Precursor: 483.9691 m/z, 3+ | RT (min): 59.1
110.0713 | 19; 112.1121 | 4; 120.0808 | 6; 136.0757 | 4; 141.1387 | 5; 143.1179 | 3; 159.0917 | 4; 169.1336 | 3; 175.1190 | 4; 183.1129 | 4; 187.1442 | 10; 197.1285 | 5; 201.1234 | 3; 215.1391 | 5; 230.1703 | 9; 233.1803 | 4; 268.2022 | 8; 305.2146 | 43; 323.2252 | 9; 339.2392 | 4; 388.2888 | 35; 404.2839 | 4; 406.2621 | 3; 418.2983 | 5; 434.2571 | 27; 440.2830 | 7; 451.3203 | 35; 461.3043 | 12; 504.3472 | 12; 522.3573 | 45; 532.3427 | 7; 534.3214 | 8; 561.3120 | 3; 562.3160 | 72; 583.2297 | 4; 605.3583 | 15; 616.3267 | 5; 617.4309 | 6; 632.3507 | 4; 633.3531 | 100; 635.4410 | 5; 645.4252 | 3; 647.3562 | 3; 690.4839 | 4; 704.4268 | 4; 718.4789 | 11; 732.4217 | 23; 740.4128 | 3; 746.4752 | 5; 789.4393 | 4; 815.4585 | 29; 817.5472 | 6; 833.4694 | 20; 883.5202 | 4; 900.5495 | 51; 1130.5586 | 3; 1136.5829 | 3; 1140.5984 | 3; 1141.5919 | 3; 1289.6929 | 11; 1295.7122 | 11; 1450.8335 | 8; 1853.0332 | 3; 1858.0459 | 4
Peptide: [TMTpro]-EQAVT[Dehydrated]LAK[TMTpro]
Chance of being right: 0.70
Alternatives: anything else (0.30)
Annotation: T[Dehydrated]L-CO internal = 169.1336; VT[Dehydrated] internal = 183.1129; T[Dehydrated]L internal = 197.1285; cleaved tag = 305.2146; a1 = 406.2621; b1 = 434.2571; y1 = 451.3203; y2-H2O = 504.3472; y2 = 522.3573; a2 = 534.3214; b2 = 562.3160; a3 = 605.3583; b3-NH3 = 616.3267; y3-H2O = 617.4309; b3 = 633.3531; y3 = 635.4410; a4 = 704.4268; y4 = 718.4789; b4 = 732.4217; b5 = 815.4585; y5 = 817.5472

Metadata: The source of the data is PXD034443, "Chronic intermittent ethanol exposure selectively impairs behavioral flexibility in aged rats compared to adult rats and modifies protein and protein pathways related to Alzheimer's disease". Organism of origin: Rattus norvegicus. Recorded for this sample: material: hippocampus; time: young adult (8 weeks old at start); tmt mix: ethanol gavage and water gavage rats; fraction: 3. Proteolysis was carried out with trypsin. The mass spectrometer used for acquisition was Q Exactive HF.